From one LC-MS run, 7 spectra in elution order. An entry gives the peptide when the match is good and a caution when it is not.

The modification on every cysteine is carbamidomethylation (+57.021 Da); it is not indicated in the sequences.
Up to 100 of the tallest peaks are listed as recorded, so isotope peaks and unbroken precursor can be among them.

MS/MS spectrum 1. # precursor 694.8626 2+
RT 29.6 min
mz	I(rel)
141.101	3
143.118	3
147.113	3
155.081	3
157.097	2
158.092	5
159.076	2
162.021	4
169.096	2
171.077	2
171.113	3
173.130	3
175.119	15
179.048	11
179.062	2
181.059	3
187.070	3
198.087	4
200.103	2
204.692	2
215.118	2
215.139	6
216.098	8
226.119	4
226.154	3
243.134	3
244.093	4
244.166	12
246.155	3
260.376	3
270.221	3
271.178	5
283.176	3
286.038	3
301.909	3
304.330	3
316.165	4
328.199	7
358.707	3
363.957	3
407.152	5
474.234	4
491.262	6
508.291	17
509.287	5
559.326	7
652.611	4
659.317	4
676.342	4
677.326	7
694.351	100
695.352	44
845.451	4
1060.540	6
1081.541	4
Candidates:
  AGSLSQGAASPAFPK (prob. 0.90)
Calculated mass: 1387.7096 Da
From protein: Glycerol-3-phosphate O-acyltransferase 1 (MMYC01_202733, A0A175WDJ9)
Location: 9-23
Stretches of unproven order: A1-S3, S5-Q6, G7-S10, P11-F13
Peaks accounted for: 147.113 y(1)+, 198.087 b(3)-H2O+, 216.098 b(3)+, 226.154 y(2)-H2O+, 244.166 y(2)+, 559.326 y(5)+, 845.451 y(9)+, 1060.540 y(11)+

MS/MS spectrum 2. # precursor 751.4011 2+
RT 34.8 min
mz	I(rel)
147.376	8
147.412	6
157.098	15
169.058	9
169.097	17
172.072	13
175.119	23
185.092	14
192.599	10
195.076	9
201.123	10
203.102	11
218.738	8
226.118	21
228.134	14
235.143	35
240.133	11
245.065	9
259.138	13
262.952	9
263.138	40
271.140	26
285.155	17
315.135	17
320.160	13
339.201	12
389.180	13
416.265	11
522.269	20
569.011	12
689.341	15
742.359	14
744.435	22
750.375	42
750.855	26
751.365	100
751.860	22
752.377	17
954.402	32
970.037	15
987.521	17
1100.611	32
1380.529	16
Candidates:
  TTAGALQDANVAITR (prob. 0.90)
Calculated mass: 1500.7896 Da
From protein: Phosphoinositide phosphatase SAC1 (MMYC01_200346, A0A175WHU9)
Location: 536-550
Stretches of unproven order: A3-A5, Q7-D8, A9-T14
Peaks accounted for: 175.119 y(1)+, 185.092 b(2)-H2O+, 203.102 b(2)+, 259.138 y(2)-NH3+, 285.155 int. ANV, 744.435 y(7)+, 987.521 y(9)+, 1100.611 y(10)+

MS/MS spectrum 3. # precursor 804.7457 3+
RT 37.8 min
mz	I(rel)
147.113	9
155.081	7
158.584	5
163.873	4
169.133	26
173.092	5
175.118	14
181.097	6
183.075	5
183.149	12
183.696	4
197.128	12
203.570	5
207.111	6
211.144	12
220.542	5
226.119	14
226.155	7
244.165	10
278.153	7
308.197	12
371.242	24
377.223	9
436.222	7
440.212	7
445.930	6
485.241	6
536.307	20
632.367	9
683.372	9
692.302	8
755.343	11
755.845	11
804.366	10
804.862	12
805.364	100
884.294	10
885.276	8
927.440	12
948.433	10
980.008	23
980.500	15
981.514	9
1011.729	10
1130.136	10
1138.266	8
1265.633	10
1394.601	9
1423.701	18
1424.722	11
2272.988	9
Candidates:
  AGPVEPPLVEPAEAKDEPVNEPK (prob. 0.90)
Calculated mass: 2411.2220 Da
From protein: Paternally-expressed gene 3 protein (MMYC01_206218, A0A175VVU6)
Location: 782-804
Stretches of unproven order: A1-P3, V4-E5, P6-E10, P11-K15, D16-E17, P18-E21
Peaks accounted for: 147.113 y(1)+, 226.119 b(3)+, 226.155 y(2)-H2O+, 244.165 y(2)+, 308.197 int. PPL, 436.222 b(5)-H2O+, 440.212 int. EPVN, 536.307 int. PPLVE, 683.372 y(6)+, 927.440 y(8)+, 980.008 y(18)++, 1423.701 y(13)+

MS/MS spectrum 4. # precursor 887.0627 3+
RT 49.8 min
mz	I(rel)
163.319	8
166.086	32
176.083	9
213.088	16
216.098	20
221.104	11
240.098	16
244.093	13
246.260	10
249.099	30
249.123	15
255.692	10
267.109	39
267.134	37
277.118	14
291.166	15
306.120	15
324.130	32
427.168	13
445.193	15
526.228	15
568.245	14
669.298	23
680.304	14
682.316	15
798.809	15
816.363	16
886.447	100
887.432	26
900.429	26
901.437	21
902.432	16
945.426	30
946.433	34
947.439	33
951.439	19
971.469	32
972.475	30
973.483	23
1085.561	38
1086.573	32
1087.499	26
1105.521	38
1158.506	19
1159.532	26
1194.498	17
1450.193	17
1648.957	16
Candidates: not identified

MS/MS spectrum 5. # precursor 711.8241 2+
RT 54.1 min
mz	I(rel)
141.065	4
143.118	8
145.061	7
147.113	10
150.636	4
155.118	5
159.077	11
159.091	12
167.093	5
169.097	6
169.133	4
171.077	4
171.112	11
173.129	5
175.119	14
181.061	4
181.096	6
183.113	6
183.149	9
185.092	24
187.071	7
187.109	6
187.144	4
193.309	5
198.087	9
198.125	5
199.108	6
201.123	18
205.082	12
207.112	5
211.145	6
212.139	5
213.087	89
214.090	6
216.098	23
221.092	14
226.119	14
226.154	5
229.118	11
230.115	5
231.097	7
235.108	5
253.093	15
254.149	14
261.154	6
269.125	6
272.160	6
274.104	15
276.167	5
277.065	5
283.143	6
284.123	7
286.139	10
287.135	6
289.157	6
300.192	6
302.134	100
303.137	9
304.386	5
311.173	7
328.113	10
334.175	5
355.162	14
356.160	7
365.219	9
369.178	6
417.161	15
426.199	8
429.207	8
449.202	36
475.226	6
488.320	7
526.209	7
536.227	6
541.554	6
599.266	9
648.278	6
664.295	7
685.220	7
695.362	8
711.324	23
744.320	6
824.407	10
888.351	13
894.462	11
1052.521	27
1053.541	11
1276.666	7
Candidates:
  YGIDINTASADPDA (prob. 0.90)
Calculated mass: 1421.6311 Da
From protein: Mitochondrial import inner membrane translocase subunit Tim17 (MMYC01_206182, A0A175VYB7)
Location: 184-197
Stretches of unproven order: Y1-G2, I5-A10, D13-A14
Peaks accounted for: 187.071 y(2)-H2O+, 205.082 y(2)+, 221.092 b(2)+, 230.115 int. ASA, 269.125 int. NTA-H2O, 274.104 int. SAD, 284.123 y(3)-H2O+, 286.139 int. GID, 287.135 int. NTA, 302.134 y(3)+, 303.137 y(3)+ 13C, 328.113 int. DPD, 334.175 b(3)+, 417.161 y(4)+, 449.202 b(4)+

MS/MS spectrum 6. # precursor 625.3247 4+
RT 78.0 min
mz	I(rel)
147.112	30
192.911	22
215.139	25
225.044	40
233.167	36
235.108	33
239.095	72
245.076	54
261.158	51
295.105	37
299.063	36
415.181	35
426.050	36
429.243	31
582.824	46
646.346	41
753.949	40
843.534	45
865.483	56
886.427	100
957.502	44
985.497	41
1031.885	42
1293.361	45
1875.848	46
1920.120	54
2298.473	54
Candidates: not identified

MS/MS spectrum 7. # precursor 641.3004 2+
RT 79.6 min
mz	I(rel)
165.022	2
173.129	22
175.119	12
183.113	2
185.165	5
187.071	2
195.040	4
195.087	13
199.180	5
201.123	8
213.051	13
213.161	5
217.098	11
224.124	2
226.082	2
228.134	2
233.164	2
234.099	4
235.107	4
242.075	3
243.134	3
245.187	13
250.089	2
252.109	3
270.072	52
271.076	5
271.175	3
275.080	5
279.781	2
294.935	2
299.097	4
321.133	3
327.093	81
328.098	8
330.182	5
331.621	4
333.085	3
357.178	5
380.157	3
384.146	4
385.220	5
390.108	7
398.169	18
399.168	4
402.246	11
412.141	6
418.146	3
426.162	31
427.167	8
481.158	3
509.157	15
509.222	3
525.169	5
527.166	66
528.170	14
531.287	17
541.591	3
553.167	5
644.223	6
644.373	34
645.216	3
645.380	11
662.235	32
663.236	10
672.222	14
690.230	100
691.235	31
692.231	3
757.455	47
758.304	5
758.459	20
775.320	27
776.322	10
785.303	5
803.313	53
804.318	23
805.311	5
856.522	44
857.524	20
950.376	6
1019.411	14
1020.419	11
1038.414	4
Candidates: unidentified

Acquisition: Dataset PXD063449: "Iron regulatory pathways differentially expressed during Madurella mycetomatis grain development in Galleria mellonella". The sample derives from Madurella mycetomatis. Mycelia grown 7 days in iron-deplete medium, ground in liquid nitrogen, SDS lysis, FASP tryptic digest; 250 ng peptides on Dionex RSLCnano with Q Exactive, 2 h 13 min gradient, Top15 DDA; Proteome Discoverer search. Recorded for this sample: strain: MM55; material: mycelia; treatment: iron limitation; time: 7 days; medium: iron-deplete yeast nitrogen base with glucose and glutamine, pH 6.5; extract: SDS lysate, FASP tryptic digest. Digestion protease: trypsin. Fragmentation was carried out by HCD, with Q Exactive as the instrument.